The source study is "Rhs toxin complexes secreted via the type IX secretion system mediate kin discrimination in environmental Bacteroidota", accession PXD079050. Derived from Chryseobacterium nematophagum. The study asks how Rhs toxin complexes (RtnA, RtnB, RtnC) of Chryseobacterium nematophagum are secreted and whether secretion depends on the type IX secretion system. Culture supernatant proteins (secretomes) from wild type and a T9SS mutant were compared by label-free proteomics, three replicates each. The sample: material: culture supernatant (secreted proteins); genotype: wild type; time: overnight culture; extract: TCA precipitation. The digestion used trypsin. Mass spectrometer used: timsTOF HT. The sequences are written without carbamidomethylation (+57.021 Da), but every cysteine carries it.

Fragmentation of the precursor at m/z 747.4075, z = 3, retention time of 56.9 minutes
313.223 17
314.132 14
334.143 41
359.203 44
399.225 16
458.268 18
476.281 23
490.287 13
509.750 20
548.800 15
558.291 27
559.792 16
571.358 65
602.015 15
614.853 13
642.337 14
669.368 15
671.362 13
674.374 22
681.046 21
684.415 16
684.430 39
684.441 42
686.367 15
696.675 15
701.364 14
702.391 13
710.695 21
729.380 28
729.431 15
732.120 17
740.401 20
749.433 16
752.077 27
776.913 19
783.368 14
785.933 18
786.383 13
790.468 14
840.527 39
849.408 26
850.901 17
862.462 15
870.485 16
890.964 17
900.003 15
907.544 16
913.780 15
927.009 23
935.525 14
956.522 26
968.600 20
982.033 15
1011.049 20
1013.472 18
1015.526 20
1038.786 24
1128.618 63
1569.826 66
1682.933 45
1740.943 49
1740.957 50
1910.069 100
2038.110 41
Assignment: TTQGLGLIDNVIIDTHFVQR
Confidence: 90%
Mods: none | Formula: C99H162N28O31 | Monoisotopic mass: 2239.1961 Da | Error: +2.0 ppm | Matched intensity: 31% | Bonds covered: 9 of 19 | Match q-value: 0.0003 | Organism: Chryseobacterium nematophagum | Neutral mass: 2239.201 Da
Labelled peaks: 686.367 [y(5)] | 1015.526 [y(8) +IDT] | 1128.618 [y(9) +I] | 1569.826 [y(13)] | 1682.933 [y(14) +L] | 870.485 [y(15)^2 +G] | 927.009 [y(16)^2 +L] | 1910.069 [y(17) +G] | 2038.110 [y(18) +Q] | 558.291 [b(6)] | 671.362 [b(7) +L] | 776.913 [y(13)-NH3^2] | 1011.049 [y(18)-NH3^2] | 314.132 [b(3)-NH3] | 399.225 [internal GLID]
Probable co-eluting peptide: AFDLPNGAPYNLQGVIIVPSR (3+, m/z 747.74): 334.143 [b(3)] | 359.203 [y(3)] | 571.358 [y(5)] | 684.441 [y(6)] | 786.383 [b(8)] | 840.527 [y(8)]